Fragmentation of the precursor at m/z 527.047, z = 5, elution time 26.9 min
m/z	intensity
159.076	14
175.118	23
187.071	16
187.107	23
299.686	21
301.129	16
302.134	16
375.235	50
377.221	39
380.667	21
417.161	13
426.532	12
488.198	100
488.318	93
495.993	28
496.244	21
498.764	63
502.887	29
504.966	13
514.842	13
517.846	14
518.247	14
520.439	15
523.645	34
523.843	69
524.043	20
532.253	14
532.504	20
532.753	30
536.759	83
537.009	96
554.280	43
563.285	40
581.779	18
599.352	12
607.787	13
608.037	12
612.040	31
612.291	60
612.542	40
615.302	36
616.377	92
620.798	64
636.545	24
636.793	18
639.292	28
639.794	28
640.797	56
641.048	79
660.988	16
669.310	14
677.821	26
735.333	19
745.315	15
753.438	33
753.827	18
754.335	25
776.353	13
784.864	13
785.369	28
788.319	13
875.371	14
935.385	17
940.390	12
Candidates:
#1 ADK[Carboxymethyl]DYHFKVDNDENEHQLSLR (confidence 70%)
Annotation:
175.12 → y1+
375.24 → y3+
488.32 → y4+
616.38 → y5+
753.44 → y6+
377.22 → y6++
498.76 → y8++
563.29 → y9++
620.80 → y10++
677.82 → y11++
735.33 → y12++
784.86 → y13++
615.30 → y15+++
660.99 → y16+++
187.07 → b2+
488.20 → b4+
788.32 → b6+
935.39 → b7+
581.78 → b9++
639.29 → b10++
426.53 → b10+++
753.83 → b12++
502.89 → b12+++
875.37 → b14++
599.35 → y5-NH3+
299.69 → y5-H2O++
554.28 → y9-H2O++
612.29 → y10-NH3++
669.31 → y11-NH3++
776.35 → y13-NH3++
745.32 → b12-NH3++
159.08 → a2+
523.65 → precursor-NH3^5
301.13 → int YH
302.13 → int DK[Carboxymethyl]
417.16 → int DK[Carboxymethyl]D
523.84 → precursor-NH3^5 isotope
524.04 → precursor-NH3^5 2nd isotope
639.79 → b10++ isotope
754.34 → b12++ isotope

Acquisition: Organism(s): Homo sapiens. Sample details: strain: JVM2; material: nuclear protein extract; genotype: BioID2-SOX11 fusion; treatment: doxycycline 0.1 ug/mL and biotin 50 uM; time: 24 h; extract: streptavidin pull-down of biotinylated proteins. Cleavage enzyme: trypsin. MS2 spectra: HCD, acquired on Orbitrap Fusion Lumos.